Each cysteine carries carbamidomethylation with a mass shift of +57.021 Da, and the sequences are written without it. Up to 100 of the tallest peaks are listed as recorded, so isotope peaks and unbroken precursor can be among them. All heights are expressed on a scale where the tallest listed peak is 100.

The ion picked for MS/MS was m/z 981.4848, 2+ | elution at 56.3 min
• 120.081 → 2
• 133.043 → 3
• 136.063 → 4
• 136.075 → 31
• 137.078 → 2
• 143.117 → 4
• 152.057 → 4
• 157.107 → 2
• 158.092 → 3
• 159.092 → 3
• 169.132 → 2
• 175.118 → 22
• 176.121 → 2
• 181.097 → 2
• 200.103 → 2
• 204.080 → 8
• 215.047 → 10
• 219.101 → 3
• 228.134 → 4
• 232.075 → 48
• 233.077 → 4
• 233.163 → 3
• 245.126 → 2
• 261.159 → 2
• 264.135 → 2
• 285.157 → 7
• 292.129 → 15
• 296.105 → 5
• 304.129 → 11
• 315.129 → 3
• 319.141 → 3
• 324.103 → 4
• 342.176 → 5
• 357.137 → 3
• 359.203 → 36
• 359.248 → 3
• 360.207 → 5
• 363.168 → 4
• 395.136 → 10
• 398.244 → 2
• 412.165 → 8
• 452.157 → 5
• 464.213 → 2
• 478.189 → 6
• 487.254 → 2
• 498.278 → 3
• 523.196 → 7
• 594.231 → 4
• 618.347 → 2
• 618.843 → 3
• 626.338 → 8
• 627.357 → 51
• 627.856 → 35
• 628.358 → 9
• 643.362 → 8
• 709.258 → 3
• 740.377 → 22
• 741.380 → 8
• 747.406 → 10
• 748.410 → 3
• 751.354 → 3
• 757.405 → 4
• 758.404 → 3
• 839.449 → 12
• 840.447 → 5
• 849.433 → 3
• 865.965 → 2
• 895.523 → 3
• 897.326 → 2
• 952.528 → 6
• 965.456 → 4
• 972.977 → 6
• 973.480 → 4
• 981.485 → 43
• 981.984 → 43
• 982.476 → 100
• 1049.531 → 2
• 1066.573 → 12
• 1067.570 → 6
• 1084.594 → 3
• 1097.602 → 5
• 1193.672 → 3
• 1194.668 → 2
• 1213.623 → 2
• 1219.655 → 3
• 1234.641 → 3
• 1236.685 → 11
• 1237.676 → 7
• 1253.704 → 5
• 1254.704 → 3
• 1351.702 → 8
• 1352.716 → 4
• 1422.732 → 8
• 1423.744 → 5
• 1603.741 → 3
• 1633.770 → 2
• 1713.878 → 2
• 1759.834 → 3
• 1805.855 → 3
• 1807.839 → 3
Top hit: ACYQADGLNLVNQRPSR
How sure: confident, 99%
Formula: C81H132N28O27S | Mass error: +0.7 ppm | Share of listed intensity explained: 70% | Protein match: Glycerol dehydrogenase (PMI2766, B4EYT0) | Protein positions: 185-201
Fragment assignments: 133.043 imm(C(cam)), 136.075 imm(Y), 137.078 imm(Y) M+1, 157.107 y(1)-18, 158.092 y(1)-17, 175.118 y(1), 176.121 y(1) M+1, 200.103 QA internal, 204.080 a(2), 228.134 LN internal, 232.075 b(2), 233.077 b(2) M+1, 245.126 y(2)-17, 264.135 YQ-28 internal, 285.157 GLN internal, 292.129 YQ internal, 296.105 CY-28 internal, 315.129 QAD internal, 324.103 CY internal, 342.176 y(3)-17, 359.203 y(3), 360.207 y(3) M+1, 363.168 YQA internal, 395.136 b(3), 452.157 CYQ internal, 478.189 YQAD internal, 498.278 y(4)-17, 523.196 b(4), 594.231 b(5), 618.347 y(11)-18(2+), 618.843 y(11)-17(2+), 626.338 y(5)-17, 627.357 y(11)(2+), 627.856 y(11)(2+) M+1, 628.358 y(11)(2+) M+2, 643.362 y(5), 709.258 b(6), 740.377 y(6)-17, 741.380 y(6)-17 M+1, 757.405 y(6), 758.404 y(6) M+1, 839.449 y(7)-17, 840.447 y(7)-17 M+1, 952.528 y(8)-17, 972.977 prec-17(2+), 973.480 prec-17(2+) M+1, 981.485 prec(2+), 981.984 prec(2+) M+1, 1066.573 y(9)-17, 1067.570 y(9)-17 M+1, 1236.685 y(11)-17, 1253.704 y(11), 1254.704 y(11) M+1, 1351.702 y(12)-17, 1352.716 y(12)-17 M+1, 1422.732 y(13)-17, 1423.744 y(13)-17 M+1

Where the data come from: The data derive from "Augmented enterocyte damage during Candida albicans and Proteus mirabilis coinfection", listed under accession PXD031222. Species in the dataset: Candida albicans and Proteus mirabilis HI4320. Sample conditions: strain: HI4320; medium: KBM cell culture medium; treatment: none (unconditioned medium); time: 5 h. The peptides result from digestion with trypsin. These spectra were measured on Q Exactive HF.